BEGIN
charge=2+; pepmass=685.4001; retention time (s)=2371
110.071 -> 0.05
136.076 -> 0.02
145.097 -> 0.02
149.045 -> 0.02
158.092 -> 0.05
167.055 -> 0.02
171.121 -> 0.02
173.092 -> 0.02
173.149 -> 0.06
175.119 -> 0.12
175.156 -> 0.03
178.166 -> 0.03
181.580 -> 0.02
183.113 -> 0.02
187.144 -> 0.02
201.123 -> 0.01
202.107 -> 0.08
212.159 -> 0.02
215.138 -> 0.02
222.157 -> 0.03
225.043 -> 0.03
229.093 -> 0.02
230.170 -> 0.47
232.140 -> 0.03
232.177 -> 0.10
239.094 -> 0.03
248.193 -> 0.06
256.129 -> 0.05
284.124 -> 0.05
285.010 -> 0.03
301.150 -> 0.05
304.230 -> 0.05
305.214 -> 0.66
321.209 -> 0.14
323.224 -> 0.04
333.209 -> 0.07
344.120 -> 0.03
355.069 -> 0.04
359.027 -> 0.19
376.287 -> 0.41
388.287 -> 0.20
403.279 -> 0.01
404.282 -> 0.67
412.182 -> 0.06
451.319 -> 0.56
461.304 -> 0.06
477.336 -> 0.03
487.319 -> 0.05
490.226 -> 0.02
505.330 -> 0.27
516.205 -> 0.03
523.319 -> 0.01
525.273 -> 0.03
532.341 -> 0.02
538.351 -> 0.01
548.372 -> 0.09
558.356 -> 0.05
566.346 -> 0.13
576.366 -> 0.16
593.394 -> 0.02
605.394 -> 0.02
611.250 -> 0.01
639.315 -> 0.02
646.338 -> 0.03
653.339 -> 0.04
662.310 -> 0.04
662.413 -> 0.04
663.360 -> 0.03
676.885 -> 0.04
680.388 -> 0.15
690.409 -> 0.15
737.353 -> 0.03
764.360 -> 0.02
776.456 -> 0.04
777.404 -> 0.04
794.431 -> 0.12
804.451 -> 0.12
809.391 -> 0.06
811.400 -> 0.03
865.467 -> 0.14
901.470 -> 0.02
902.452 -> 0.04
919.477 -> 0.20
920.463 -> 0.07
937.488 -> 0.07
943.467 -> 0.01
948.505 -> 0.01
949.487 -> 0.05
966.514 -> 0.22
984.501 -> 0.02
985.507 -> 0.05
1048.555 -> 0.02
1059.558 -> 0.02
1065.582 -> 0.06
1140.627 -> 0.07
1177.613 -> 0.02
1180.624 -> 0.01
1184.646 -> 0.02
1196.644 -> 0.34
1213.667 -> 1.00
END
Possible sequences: {"(tmtpro)-VTANNDK(tmtpro)": 0.99}
Modifications: a TMTpro tag on the N-terminus and a TMTpro tag on K7 | Formula: C46[13C]14H102N12[15N]4O19 | Precursor error: -0.1 ppm | Bond coverage: 6 of 6 | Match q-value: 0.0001 | Protein match: Filamin-A (Flna, Q8BTM8) | Location: 332-338 | Species: Mus musculus | Order not fixed by the main ion series: none
Peak labels:
404.282,b1+
305.214,cleaved tag
451.319,y1+
376.287,a1+
505.330,b2+
966.514,y6+
919.477,b6+
576.366,b3+
680.388,y3+
690.409,b4+
865.467,y5+
566.346,y2+
794.431,y4+
804.451,b5+
548.372,a3+
487.319,b2-H2O+
949.487,y6-NH3+
558.356,b3-H2O+
777.404,y4-NH3+
676.885,precursor-NH3++
776.456,a5+
902.452,b6-NH3+
662.413,a4+
477.336,a2+
344.120,NND internal
663.360,y3-NH3+
145.097,TA-CO internal
229.093,NN internal
901.470,b6-H2O+
173.092,TA internal
948.505,y6-H2O+

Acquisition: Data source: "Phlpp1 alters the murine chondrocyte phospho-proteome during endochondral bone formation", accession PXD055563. Taxon: Mus musculus. Recorded for this sample: material: chondrocytes; extract: total protein (unenriched); fraction: 04. Cleavage enzyme: trypsin. Recorded on Orbitrap Fusion Lumos.